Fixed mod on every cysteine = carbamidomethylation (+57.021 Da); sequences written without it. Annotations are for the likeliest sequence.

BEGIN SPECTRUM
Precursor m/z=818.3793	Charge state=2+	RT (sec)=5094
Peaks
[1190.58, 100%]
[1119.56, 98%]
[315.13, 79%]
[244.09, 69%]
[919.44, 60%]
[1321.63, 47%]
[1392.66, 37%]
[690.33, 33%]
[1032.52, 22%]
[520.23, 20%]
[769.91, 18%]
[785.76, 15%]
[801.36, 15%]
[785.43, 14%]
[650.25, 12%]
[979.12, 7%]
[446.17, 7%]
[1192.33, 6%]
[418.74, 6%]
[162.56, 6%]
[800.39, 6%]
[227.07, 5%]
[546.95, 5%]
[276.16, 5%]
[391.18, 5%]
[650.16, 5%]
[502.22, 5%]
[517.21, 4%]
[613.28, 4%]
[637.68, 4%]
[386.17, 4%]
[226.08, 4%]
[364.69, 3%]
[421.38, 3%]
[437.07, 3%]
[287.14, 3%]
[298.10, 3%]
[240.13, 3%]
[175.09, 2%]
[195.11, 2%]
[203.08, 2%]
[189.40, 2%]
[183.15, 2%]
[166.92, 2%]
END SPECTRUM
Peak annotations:
276.16: y(2)+
391.18: y(3)+
520.23: y(4)+
690.33: y(6)+
919.44: y(8)+
1032.52: y(9)+
1119.56: y(10)+
1190.58: y(11)+
1321.63: y(12)+
1392.66: y(13)+
244.09: b(2)+
315.13: b(3)+
446.17: b(4)+
517.21: b(5)+
502.22: y(4)-H2O+
800.39: y(7)-H2O+
226.08: b(2)-H2O+
227.07: b(2)-NH3+
298.10: b(3)-NH3+
801.36: b(8)-NH3+
287.14: a(3)+
175.09: internal AM-CO
203.08: internal AM
Match: DQAMASLTQGIEDEK
Probability: 99%
Other possibilities: none
PTMs: none
Monoisotopic mass: 1634.7458 Da
Error: -1.1 ppm
Matched intensity: 83%
Bond coverage: 10 of 14
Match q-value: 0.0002
Source protein: ATP synthase subunit b (LOC113107600, A0A6P6PX42)
Observed mass: 1634.744 Da

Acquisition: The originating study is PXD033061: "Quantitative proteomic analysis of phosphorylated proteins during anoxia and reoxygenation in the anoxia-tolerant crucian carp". Origin (species): Carassius carassius. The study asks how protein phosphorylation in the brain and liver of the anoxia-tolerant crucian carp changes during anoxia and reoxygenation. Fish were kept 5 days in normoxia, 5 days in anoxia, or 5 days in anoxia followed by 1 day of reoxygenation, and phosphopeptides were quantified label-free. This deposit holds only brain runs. The sample: material: brain; extract: phosphopeptides (TiO2 enrichment). Digestion was done with trypsin. Analysis was carried out on Q Exactive.